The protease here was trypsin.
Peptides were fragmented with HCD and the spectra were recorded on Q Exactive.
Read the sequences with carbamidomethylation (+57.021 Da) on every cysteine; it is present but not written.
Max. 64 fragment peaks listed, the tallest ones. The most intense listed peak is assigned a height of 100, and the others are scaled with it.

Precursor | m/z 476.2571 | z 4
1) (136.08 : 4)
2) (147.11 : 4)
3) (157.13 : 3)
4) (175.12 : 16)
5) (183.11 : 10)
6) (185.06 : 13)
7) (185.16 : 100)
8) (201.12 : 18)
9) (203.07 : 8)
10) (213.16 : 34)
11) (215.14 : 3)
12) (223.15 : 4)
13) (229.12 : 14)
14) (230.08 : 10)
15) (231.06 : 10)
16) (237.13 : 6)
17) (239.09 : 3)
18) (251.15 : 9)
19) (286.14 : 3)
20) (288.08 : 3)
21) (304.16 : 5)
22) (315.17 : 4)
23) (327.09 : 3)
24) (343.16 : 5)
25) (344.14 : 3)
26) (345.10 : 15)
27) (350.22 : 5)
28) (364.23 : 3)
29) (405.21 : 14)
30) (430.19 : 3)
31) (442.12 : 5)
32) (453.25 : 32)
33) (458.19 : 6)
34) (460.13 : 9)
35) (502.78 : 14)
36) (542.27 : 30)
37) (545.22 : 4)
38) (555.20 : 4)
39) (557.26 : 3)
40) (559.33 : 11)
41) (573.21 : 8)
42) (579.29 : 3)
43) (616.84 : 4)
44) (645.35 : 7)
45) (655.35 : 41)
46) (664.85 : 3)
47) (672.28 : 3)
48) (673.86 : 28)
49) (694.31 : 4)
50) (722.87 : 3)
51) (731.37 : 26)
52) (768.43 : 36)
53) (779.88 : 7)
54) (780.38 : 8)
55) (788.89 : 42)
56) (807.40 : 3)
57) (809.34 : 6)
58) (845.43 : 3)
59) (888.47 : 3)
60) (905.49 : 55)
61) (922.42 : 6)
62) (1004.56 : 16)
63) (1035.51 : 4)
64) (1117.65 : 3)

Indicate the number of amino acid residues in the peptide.
Peptide length = 17 residues.

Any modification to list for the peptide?
Negative.

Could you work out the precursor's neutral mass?
Subtract 1.00728 from the m/z and multiply the result by 4: 1900.999 Da.

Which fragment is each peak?
175.12 (y1), 185.16 (a2), 201.12 (internal ID-CO), 203.07 (internal DD-CO), 213.16 (b2), 223.15 (internal HL-CO), 229.12 (internal ID), 230.08 (internal DGG), 231.06 (internal DD), 237.13 (internal VH), 251.15 (internal HL), 286.14 (internal GDL), 288.08 (internal DDG), 304.16 (y2), 343.16 (internal GGDL), 344.14 (internal IDD), 345.10 (internal DDGG), 350.22 (internal LVH), 364.23 (internal HLL), 405.21 (y3), 453.25 (y7++), 502.78 (y8++), 542.27 (y4), 559.33 (y9++), 616.84 (y10++), 645.35 (y11++), 655.35 (y5), 664.85 (y12-H2O++), 673.86 (y12++), 731.37 (y13++), 768.43 (y6), 779.88 (y14-H2O++), 780.38 (y14-NH3++), 788.89 (y14++), 845.43 (y15++), 888.47 (y7-NH3), 905.49 (y7), 1004.56 (y8), 1117.65 (y9)

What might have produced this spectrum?
IVIDDGGDLVHLLHTER - 99%

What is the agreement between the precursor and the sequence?
From the calculated m/z, 476.2574, an error of -0.7 ppm follows.

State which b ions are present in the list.
b2.

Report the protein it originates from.
Adenosylhomocysteinase (ahcY, A3DEQ3, Acetivibrio thermocellus), residues 120 to 136.